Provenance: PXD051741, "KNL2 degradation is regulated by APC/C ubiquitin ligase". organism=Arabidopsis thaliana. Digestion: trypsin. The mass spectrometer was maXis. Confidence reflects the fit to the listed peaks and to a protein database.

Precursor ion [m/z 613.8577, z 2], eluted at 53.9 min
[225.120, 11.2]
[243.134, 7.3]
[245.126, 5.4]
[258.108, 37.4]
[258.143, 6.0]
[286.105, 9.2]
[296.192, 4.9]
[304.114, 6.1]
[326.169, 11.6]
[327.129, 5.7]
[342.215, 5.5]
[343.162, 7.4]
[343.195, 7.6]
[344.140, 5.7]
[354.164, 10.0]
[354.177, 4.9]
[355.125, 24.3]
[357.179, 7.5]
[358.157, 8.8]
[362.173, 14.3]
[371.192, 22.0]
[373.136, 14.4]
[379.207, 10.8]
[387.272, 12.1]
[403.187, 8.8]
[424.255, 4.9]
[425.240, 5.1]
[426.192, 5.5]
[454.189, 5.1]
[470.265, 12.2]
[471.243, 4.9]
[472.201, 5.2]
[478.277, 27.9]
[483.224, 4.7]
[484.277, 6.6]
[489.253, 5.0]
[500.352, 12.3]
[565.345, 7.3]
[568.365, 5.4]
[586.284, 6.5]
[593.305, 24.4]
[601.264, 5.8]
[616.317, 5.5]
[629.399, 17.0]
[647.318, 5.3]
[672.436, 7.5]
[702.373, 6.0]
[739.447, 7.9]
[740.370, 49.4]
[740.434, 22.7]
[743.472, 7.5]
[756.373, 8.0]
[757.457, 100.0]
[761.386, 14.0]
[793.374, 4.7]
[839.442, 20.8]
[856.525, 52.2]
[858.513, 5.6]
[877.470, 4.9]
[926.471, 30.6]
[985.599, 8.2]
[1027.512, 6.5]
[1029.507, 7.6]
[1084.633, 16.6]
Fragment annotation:
757.457	y6
856.525	y7
258.108	b3
740.434	y6-NH3
371.192	b4
629.399	y5
1084.633	y9
500.352	y4
470.265	b5
387.272	y3
739.447	y6-H2O
343.195	a4
357.179	internal-VQE
Candidate: AADLVQELVLR
Assignment confidence: almost certain
Calculated monoisotopic mass: 1225.7030 Da; Precursor mass error: -1.8 ppm; Share of listed intensity explained: 40%; Bond coverage: 7 of 10; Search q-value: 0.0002; Observed mass: 1225.701 Da